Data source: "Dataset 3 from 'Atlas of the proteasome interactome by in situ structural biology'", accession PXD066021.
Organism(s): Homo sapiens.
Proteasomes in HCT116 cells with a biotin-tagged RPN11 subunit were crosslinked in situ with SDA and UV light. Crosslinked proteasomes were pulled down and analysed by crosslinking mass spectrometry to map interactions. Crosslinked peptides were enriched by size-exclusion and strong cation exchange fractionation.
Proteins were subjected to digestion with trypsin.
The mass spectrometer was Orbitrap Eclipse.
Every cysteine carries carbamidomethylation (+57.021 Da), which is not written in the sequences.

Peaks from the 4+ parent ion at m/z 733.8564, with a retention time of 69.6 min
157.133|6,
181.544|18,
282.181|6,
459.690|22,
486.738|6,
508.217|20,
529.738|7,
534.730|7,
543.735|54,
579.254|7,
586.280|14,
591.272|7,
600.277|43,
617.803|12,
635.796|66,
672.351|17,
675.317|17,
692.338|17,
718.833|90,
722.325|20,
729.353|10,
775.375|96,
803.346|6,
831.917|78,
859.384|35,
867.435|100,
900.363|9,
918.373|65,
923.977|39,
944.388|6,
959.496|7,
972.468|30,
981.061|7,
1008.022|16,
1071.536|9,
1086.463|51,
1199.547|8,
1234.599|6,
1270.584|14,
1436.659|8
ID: SGVRNECDPALALLSDYVLHNSNTMR
Confidence: secure
Elemental formula: C122H198N38O42S2
Calculated mass: 2931.3967 Da
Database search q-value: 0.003
From protein: 26S proteasome non-ATPase regulatory subunit 2 (PSMD2, Q13200)
Residues: 453-478
Specificity: one end was not made by the enzyme
Stretches of unproven order: S1-C7, N21-R26
Marked peaks:
* 722.325 = y6
* 859.384 = y7
* 972.468 = y8
* 486.738 = y8^2+
* 1071.536 = y9
* 1234.599 = y10
* 617.803 = y10^2+
* 675.317 = y11^2+
* 1436.659 = y12
* 718.833 = y12^2+
* 775.375 = y13^2+
* 831.917 = y14^2+
* 867.435 = y15^2+
* 923.977 = y16^2+
* 959.496 = y17^2+
* 1008.022 = y18^2+
* 672.351 = y18^3+
* 803.346 = b7
* 918.373 = b8
* 459.690 = b8^2+
* 508.217 = b9^2+
* 1086.463 = b10
* 543.735 = b10^2+
* 1199.547 = b11
* 600.277 = b11^2+
* 1270.584 = b12
* 635.796 = b12^2+
* 692.338 = b13^2+
* 900.363 = b8-H2O
* 534.730 = b10-H2O^2+
* 591.272 = b11-H2O^2+
* 729.353 = prec-H2O^4+
* 282.181 = PAL internal